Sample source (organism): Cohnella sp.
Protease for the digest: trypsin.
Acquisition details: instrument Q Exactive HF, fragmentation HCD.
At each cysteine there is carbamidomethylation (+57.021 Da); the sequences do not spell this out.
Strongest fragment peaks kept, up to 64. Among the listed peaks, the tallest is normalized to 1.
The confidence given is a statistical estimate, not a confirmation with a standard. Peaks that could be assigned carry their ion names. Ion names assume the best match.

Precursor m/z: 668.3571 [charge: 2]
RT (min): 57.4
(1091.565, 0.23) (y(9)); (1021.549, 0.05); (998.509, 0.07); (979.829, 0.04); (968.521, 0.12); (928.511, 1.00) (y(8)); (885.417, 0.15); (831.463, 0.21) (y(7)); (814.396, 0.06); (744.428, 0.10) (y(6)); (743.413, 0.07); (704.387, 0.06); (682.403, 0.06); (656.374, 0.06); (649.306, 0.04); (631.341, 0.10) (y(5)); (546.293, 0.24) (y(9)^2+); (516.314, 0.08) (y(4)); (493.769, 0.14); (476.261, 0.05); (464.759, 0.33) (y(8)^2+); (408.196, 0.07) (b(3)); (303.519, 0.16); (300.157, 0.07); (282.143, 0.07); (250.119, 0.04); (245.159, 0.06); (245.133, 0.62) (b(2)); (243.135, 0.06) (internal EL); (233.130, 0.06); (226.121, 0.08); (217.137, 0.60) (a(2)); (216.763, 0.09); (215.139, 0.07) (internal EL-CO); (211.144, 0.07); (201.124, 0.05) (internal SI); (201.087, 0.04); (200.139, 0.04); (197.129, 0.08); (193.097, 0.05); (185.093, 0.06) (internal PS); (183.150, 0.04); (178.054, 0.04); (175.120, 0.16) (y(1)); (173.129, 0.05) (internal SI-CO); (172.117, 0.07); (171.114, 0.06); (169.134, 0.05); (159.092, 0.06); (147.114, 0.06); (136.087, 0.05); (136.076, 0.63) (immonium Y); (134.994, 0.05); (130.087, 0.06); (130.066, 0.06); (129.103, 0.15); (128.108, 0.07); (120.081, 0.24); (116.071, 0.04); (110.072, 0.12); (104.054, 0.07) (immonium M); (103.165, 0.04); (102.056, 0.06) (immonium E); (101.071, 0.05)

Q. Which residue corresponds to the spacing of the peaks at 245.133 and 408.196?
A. Taking the difference yields 163.063, in agreement with tyrosine (Y), residue mass 163.063.

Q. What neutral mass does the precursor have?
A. From (m/z − 1.00728) × 2 we get 1334.700 Da.

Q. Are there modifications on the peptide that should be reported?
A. No modification to report.

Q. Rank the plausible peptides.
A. MLYPSIDELVR
Conf.: 0.99
Could also be: n/a

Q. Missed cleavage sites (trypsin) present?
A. None present.